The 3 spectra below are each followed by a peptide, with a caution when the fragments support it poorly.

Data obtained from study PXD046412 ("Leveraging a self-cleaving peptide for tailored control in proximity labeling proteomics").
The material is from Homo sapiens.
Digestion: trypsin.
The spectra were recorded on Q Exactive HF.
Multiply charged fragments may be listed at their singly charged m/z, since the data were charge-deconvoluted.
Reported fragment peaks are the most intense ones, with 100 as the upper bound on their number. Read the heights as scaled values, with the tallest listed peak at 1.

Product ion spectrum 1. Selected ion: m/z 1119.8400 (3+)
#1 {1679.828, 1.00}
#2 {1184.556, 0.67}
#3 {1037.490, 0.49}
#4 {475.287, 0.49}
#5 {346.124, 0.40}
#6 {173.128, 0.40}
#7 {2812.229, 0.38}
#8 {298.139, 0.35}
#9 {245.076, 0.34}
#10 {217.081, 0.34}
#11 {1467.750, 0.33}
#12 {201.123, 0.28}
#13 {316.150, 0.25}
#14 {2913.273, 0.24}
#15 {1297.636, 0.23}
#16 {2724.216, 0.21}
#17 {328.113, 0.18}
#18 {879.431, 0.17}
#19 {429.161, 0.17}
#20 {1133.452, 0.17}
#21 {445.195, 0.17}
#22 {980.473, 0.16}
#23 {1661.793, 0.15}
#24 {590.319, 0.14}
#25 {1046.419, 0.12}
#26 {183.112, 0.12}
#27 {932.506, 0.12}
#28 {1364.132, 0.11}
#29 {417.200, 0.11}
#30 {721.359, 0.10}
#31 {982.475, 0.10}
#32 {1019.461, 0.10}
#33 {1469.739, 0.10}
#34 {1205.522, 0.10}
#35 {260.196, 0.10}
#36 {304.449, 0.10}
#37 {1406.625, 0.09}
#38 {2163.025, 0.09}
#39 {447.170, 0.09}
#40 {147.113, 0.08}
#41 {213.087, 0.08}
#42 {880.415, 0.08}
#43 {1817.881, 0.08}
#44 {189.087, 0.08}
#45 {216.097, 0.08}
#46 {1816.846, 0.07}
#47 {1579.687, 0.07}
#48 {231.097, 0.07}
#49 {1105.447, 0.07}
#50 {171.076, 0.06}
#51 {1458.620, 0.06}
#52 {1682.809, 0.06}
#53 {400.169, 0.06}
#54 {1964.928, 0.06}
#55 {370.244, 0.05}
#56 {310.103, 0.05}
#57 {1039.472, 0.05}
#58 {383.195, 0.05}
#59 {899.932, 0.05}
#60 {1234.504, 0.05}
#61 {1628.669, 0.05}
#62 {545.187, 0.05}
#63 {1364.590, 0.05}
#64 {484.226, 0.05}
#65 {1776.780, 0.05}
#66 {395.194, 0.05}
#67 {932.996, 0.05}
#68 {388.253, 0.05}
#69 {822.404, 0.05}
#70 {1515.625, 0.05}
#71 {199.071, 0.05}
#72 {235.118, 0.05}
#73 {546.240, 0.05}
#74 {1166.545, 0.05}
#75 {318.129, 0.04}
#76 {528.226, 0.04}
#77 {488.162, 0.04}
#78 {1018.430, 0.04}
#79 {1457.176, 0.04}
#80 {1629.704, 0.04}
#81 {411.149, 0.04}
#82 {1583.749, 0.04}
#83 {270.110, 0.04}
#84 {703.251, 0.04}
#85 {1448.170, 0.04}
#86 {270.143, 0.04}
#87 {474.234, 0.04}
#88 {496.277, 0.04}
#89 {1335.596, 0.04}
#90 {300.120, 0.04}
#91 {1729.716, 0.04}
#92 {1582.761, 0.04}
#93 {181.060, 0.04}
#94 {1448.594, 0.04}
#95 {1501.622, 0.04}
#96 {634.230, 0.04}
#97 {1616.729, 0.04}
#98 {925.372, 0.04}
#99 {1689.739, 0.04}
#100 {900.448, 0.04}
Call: VTDETS(-h2o)GCSLTCAQFH(ox)PDGLIFGTGTMDSQIK 0.40
Precursor neutral mass: 3356.498 Da
Peak annotations:
y1 147.113
internal TS(-h2o) 171.076
a2 173.128
b2-H2O 183.112
internal TD-CO 189.087
internal TD-H2O 199.071
b2 201.123
internal PD 213.087
internal SQ 216.097
internal TD 217.081
internal ET 231.097
internal DE 245.076
y2 260.196
internal PDG 270.110
b3-H2O 298.139
internal ETS(-h2o) 300.120
b3 316.150
internal TDE-H2O 328.113
internal TDE 346.124
y3-H2O 370.244
internal PDGL 383.195
y3 388.253
a4 417.200
b4 445.195
internal TDET 447.170
y4 475.287
internal PDGLI 496.277
b5-H2O 528.226
b5 546.240
y5 590.319
y6 721.359
y7 822.404
y8 879.431
y9 980.473
y10 1037.490
y11-H2O 1166.545
y11 1184.556
y12 1297.636
y27++ 1406.625
y28-H2O++ 1448.170
y28++ 1457.176
y14 1467.750
y15 1582.761
y31++ 1629.704
y16-H2O 1661.793
y16 1679.828
y27 2812.229
y28 2913.273

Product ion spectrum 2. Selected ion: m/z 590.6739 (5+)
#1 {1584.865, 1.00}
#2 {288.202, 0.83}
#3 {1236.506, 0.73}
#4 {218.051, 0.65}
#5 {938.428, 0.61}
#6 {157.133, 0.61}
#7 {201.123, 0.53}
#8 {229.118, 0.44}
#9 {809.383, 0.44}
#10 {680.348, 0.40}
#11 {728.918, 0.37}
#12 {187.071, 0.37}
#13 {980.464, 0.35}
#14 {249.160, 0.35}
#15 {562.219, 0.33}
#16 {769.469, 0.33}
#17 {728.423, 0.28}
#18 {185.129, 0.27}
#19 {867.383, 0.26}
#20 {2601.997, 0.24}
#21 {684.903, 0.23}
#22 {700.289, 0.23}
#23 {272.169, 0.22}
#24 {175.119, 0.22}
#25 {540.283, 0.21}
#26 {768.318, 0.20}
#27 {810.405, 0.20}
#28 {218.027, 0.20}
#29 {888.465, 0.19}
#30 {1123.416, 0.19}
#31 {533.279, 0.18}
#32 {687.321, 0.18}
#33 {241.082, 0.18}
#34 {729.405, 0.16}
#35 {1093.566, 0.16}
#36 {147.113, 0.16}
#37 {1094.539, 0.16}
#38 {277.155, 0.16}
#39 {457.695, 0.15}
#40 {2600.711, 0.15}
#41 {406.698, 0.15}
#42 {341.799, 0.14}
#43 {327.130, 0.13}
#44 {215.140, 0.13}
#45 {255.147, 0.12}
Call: VEESGEHVILGTGELYLDC[+119.0041]VM[+15.9949]HDLR 0.40
Precursor neutral mass: 2948.333 Da
Peak annotations:
y1 175.119
a2 201.123
b2 229.118
y2 288.202
y4 540.283
y8++ 562.219
y5 687.321
y10++ 700.289
b7 768.318
b8 867.383
b9 980.464
y8 1123.416
y9 1236.506

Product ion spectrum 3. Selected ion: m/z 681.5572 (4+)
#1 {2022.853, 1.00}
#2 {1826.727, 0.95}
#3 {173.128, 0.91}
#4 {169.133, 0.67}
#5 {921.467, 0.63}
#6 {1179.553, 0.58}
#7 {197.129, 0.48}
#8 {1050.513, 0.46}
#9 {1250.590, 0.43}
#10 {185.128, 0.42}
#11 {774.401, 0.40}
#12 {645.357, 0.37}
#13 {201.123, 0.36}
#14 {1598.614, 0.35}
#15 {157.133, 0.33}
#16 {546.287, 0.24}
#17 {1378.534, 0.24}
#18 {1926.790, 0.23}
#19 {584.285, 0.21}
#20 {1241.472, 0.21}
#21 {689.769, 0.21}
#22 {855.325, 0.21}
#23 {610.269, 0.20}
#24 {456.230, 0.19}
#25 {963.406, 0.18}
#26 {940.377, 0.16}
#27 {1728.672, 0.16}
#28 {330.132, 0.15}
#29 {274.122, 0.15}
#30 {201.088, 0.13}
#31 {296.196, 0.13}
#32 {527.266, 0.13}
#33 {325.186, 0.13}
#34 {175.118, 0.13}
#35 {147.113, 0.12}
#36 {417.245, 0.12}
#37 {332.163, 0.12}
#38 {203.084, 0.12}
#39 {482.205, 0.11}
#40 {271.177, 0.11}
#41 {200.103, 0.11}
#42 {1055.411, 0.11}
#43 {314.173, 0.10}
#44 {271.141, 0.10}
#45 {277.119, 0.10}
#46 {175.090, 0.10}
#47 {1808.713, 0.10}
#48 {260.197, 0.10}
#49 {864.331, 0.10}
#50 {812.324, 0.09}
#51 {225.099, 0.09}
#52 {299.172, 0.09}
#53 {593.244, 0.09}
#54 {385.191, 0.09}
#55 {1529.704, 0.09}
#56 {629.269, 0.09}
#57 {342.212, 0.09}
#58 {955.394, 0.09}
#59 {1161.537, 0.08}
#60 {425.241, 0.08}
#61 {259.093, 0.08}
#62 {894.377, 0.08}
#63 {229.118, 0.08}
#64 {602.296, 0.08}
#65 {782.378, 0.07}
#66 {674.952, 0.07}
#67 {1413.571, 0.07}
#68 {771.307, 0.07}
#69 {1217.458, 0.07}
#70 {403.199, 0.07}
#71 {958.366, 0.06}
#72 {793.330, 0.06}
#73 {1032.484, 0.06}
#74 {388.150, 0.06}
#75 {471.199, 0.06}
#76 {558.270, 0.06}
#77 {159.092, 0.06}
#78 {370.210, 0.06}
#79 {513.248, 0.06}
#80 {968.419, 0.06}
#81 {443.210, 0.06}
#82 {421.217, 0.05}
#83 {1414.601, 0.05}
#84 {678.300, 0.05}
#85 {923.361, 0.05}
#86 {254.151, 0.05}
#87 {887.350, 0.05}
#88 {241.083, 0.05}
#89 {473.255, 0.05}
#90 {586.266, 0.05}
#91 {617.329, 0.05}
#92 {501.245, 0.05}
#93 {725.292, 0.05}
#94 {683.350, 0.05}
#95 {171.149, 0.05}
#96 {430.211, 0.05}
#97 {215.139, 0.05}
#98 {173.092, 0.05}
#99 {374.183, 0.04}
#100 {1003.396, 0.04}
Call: SIMAAAGVPVVEGYHGEDQSDQC[+119.0041]LK 0.40
Precursor neutral mass: 2722.200 Da
Peak annotations:
y1 147.113
internal VP-CO 169.133
a2 173.128
internal MA-CO 175.090
internal VP 197.129
internal AAG 200.103
b2 201.123
internal MA 203.084
internal VE 229.118
internal GVP 254.151
y2 260.197
internal AAAG 271.141
internal MAA 274.122
internal VPV 296.196
internal AAGV 299.172
internal AGVP 325.186
b3 332.163
b4-H2O 385.191
b4 403.199
internal PVVE 425.241
b5-H2O 456.230
y3 482.205
b6-H2O 527.266
b7-H2O 584.285
y4-NH3 593.244
b7 602.296
y4 610.269
y17+++ 674.952
b8-H2O 683.350
y11++ 689.769
y5 725.292
y12++ 771.307
y6 812.324
y14-H2O++ 855.325
y14++ 864.331
y7-NH3 923.361
y7 940.377
y16++ 963.406
y8 1055.411
y10 1241.472
y11 1378.534
y13 1598.614
y15-H2O 1808.713
y15 1826.727
y17 2022.853